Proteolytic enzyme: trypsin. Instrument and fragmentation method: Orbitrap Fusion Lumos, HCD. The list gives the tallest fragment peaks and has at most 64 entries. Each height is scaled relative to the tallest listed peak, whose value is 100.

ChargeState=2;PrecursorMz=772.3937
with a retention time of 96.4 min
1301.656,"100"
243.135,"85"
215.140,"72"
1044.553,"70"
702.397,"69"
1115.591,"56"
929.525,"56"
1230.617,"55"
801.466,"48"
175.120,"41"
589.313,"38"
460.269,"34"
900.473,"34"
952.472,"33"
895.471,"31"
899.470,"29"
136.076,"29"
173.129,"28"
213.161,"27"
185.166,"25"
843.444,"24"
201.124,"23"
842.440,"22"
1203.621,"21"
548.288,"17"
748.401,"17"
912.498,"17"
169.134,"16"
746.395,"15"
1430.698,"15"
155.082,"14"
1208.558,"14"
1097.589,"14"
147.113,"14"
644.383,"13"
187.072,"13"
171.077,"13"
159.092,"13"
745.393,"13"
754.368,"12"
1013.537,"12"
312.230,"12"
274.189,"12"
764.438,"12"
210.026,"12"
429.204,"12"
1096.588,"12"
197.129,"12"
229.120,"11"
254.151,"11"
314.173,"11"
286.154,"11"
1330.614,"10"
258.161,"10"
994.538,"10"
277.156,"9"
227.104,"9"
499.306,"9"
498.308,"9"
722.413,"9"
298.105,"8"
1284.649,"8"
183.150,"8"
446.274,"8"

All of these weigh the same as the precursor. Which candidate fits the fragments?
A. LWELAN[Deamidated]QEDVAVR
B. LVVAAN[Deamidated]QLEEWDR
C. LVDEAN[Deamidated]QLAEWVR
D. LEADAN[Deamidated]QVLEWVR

The peptide is LEADAN[Deamidated]QVLEWVR (D). Matched b and y ions stand at 4 for A, 4 for B, 6 for C and 15 for D.

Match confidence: 99%
Matched peaks:
* 159.092 = immonium W
* 175.120 = y1+
* 185.166 = int(VL-CO)
* 187.072 = int(AD)
* 213.161 = int(VL)
* 215.140 = a2+
* 243.135 = b2+
* 258.161 = int(WV-CO)
* 274.189 = y2+
* 286.154 = int(WV)
* 314.173 = b3+
* 429.204 = b4+
* 460.269 = y3+
* 589.313 = y4+
* 702.397 = y5+
* 801.466 = y6+
* 912.498 = y7-NH3+
* 929.525 = y7+
* 1044.553 = y8+
* 1097.589 = y9-H2O+
* 1115.591 = y9+
* 1230.617 = y10+
* 1301.656 = y11+
* 1430.698 = y12+